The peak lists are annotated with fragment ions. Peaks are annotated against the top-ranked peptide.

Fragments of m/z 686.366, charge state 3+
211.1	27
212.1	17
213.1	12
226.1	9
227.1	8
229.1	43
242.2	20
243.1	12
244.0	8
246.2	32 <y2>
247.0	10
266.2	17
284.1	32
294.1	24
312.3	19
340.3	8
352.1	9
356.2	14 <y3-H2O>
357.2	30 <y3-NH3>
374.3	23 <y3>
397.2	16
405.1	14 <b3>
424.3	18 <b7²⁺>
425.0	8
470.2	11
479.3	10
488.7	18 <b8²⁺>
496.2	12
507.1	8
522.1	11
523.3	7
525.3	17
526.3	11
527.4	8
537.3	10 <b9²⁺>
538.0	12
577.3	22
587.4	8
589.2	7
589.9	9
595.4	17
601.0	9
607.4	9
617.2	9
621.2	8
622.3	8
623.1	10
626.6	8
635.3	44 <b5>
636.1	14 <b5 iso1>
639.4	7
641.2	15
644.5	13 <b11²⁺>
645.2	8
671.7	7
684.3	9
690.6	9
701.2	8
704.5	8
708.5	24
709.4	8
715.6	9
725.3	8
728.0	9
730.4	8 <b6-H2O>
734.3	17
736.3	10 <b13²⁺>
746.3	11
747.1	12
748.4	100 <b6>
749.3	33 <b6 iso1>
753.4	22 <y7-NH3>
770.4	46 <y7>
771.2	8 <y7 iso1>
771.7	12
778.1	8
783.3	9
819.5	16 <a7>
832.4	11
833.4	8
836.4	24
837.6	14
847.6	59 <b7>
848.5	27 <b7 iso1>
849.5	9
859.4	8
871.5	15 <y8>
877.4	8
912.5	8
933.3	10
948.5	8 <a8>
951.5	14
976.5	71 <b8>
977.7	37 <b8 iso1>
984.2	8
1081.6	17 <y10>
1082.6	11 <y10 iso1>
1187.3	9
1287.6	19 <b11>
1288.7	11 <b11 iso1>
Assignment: M[+15.9949]KETEIVEPLTPSVLQNL
Confidence: confident
Mods: oxidation on M1
Chemical formula: C90H153N21O31S
Calculated mass: 2056.0762 Da
Matched intensity: 47%
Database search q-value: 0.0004
Neutral mass: 2056.076 Da
Residues the ladder does not order: M1-E3, T4-E5, P12-S13, V14-L15, N17-L18

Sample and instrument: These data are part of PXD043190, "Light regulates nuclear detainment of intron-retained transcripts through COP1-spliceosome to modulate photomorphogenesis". The sample was obtained from Arabidopsis thaliana. The sample: genotype: DCS6 overexpression (YFP tag); treatment: immunoprecipitation bait DCS6 (YFP tag). The protease used was trypsin. Instrument: Orbitrap Fusion, HCD. MS2 resolution: low (0.5 m/z tolerance).